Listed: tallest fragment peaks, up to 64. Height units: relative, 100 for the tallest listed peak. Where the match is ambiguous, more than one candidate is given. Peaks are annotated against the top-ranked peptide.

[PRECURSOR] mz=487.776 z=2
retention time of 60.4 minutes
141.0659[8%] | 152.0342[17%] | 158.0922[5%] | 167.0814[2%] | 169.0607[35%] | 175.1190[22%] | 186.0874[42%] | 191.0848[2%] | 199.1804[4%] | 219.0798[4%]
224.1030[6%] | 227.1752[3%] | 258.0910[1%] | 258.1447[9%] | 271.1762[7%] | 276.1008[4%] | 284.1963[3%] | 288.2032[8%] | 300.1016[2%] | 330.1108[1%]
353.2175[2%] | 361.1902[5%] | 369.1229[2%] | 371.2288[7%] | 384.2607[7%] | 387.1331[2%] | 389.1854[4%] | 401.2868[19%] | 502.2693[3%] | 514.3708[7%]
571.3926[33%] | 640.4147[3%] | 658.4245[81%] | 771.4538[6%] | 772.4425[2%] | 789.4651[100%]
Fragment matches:
158.0922: a2
169.0607: b2-NH3
175.1190: y1
186.0874: b2
191.0848: internal-MS-CO
199.1804: internal-IL-CO
219.0798: internal-MS
227.1752: internal-IL
258.0910: internal-MSG-H2O
258.1447: internal-SGI
271.1762: y2-NH3
276.1008: internal-MSG
284.1963: internal-GIL
288.2032: y2
300.1016: b3-NH3
371.2288: internal-SGIL
384.2607: y3-NH3
387.1331: b4-NH3
389.1854: internal-MSGI
401.2868: y3
514.3708: y4
571.3926: y5
640.4147: y6-H2O
658.4245: y6
771.4538: y7-H2O
772.4425: y7-NH3
789.4651: y7
Ranking:
- GQMSGILIR (confidence 0.99)
PTMs: none | Formula: C41H75N13O12S | Bond coverage: 7 of 8 | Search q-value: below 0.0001 | Protein match: Thioredoxin reductase (KK1_006300, A0A151U2X8) | Location: 289-297 | Organism: Cajanus cajan | Measured neutral mass: 973.537 Da | Residues whose order the peaks leave open: G1-Q2

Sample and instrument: Taxon: Cajanus cajan. The sample: material: leaf. The proteins underwent trypsin digestion. The measurements were made on Q Exactive HF.